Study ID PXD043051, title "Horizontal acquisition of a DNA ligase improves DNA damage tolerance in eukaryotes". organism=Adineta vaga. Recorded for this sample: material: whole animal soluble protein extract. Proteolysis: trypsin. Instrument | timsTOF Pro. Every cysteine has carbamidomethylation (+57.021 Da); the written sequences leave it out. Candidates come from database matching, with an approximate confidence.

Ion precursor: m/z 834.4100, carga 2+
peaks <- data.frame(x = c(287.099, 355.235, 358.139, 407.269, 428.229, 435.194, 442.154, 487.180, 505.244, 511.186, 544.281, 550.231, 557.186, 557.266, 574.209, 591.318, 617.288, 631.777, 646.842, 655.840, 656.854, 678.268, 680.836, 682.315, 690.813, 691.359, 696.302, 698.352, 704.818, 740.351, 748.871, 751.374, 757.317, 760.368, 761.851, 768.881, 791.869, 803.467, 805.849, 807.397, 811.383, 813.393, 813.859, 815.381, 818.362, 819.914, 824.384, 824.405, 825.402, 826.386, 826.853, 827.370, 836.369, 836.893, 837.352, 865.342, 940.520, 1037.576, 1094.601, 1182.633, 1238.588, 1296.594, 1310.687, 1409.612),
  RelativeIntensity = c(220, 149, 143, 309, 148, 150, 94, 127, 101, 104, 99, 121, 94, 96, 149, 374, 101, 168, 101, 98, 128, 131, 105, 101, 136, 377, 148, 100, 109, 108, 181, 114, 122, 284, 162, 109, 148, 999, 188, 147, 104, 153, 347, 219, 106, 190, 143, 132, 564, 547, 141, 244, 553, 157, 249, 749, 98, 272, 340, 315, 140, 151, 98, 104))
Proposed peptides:
- ANDADSGPHPGEIFLK: 0.90
Mods: none | Formula: C73H110N20O25 | Monoisotopic mass: 1666.7951 Da | Matched intensity: 35% | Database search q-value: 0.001 | Measured neutral mass: 1666.805 Da | Order taken from the database: A1-D5, P10-I13, L15-K16
Fragment ions: 803.467 -> y7 | 865.342 -> b9 | 825.402 -> p-18(2+) | 591.318 -> y11(2+) | 1094.601 -> y10 | 407.269 -> y3 | 1037.576 -> y9 | 837.352 -> a9 | 574.209 -> b6 | 696.302 -> b14-17(2+) | 487.180 -> b5 | 704.818 -> b14(2+) | 940.520 -> y8 | 557.186 -> b6-17